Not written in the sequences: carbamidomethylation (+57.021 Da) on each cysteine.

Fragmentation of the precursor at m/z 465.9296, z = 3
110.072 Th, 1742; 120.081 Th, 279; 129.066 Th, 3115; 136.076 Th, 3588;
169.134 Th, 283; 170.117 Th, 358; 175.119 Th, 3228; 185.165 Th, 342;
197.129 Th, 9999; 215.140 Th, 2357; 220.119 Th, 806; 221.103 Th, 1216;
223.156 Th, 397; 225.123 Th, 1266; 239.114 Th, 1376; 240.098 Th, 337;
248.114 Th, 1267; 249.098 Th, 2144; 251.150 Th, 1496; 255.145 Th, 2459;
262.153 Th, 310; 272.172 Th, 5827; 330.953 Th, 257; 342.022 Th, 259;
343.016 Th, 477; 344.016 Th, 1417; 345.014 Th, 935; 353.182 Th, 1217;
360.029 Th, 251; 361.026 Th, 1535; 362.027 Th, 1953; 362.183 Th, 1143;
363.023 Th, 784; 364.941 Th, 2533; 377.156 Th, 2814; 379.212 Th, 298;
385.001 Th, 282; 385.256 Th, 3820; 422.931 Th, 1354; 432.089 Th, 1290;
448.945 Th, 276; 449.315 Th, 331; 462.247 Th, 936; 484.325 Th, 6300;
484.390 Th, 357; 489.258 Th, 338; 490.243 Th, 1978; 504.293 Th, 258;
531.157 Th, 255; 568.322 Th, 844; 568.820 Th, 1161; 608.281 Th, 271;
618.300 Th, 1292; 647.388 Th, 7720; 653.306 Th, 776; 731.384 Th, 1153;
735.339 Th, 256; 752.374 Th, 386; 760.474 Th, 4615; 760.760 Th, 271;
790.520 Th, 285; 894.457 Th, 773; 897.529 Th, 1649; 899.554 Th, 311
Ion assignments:
- y5, 647.388
- y4, 484.325
- y2, 272.172
- y6, 760.474
- y3, 385.256
- imm. Y, 136.076
- y1, 175.119
- y2-NH3, 255.145
- a2, 215.140
- imm. H, 110.072
- y7, 897.529
- int(HL), 251.150
- b5-H2O, 618.300
- b2-H2O, 225.123
- b3-H2O, 353.182
- y9-NH3(2+), 568.820
- b6-H2O, 731.384
- int(HL-CO), 223.156
- int(QHL), 379.212
Possible peptides:
1. EIQQHLYVIPR, very strong, 99%
PTMs: none
Formula: C64H102N18O17
Precursor error: -0.0 ppm
Protein's organism: Homo sapiens
Neutral mass: 1394.767 Da

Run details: The biological material was derived from Homo sapiens. Digest: trypsin. Precursor fragmentation: HCD.